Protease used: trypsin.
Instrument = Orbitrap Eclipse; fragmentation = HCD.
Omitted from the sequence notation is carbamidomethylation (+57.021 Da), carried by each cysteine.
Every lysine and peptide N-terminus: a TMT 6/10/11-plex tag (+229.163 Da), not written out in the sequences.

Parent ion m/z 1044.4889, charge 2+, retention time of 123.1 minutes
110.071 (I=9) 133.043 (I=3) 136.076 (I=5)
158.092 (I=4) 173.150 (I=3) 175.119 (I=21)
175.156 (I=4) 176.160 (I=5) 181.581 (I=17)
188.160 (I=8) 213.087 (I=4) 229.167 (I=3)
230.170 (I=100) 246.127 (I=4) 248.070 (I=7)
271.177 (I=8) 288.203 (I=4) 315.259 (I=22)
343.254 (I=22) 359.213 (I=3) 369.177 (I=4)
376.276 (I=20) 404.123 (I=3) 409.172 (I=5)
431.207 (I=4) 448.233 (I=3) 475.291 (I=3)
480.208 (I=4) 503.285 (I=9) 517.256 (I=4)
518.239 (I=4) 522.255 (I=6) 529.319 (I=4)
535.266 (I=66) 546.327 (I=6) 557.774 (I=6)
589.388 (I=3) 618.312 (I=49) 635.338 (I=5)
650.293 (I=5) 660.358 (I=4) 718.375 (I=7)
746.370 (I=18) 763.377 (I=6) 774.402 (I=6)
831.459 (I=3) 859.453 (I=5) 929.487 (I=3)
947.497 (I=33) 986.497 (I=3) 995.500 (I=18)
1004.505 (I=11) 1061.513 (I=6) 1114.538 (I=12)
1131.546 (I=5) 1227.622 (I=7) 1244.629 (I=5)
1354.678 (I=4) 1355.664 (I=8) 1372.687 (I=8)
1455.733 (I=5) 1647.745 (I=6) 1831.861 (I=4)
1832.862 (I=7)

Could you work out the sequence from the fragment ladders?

Converting the precursor at m/z 1044.4889 (2+) to neutral mass gives 2086.963 Da.

y series, C-terminal end first, starting from the mass of water plus a proton (19.018):
y1 175.119: +156.101 = R
y2 288.203: +113.084 = L/I
y3 448.233: +160.030 = C(+57.02)
y4 535.266: +87.033 = S
y5 650.293: +115.027 = D
y6 763.377: +113.084 = L/I
y8 947.497: +184.120 = perhaps A + L/I (order unknown)
From the final y ion to the full peptide (MH+): 1140.47 = residues not identified by this step

b series from the N-terminal end, starting value H+ (1.007):
b1 343.254: +342.247 = L/I with the terminal +229.16
b2 503.285: +160.031 = C(+57.02)
b3 618.312: +115.027 = D
b4 746.370: +128.058 = Q
b5 859.453: +113.083 = L/I

The complement of y 947.497 lies 282.03 from b 859.453: residues not identified by this step

These steps get as far as LCDQL(282.03 Da)(184.120 Da)LDSCLR, leaving the gaps open. L is written for L/I.

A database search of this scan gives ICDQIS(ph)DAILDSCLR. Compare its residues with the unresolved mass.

Gap 282.03 -> S(ph)D (282.025)
Gap 184.120 -> AI (184.121)
Its calculated mass is 2086.963 Da, and the precursor gives 2086.963.

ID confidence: 0.99
Peak annotations: y1+ (175.119) | y2+ (288.203) | y3+ (448.233) | y4+ (535.266) | y5+ (650.293) | y6+ (763.377) | y8+ (947.497) | b1+ (343.254) | b2+ (503.285) | b3+ (618.312) | b4+ (746.370) | b5+ (859.453) | y1-NH3+ (158.092) | y2-NH3+ (271.177) | y3-NH3+ (431.207) | y4-H2O+ (517.256) | y4-NH3+ (518.239) | y8-H2O+ (929.487) | y10-H3PO4+ (1131.546) | y11-H3PO4+ (1244.629) | y12-H3PO4+ (1372.687) | y14-H3PO4+ (1647.745) | b8-H3PO4+ (1114.538) | b9-H3PO4+ (1227.622) | b11-H3PO4+ (1455.733) | a1+ (315.259) | a2+ (475.291) | a4+ (718.375) | a5+ (831.459) | precursor-H3PO4++ (995.500) | internal SC (248.070) | internal CDQ (404.123) | C(cam) immonium (133.043) | whole tag (230.170)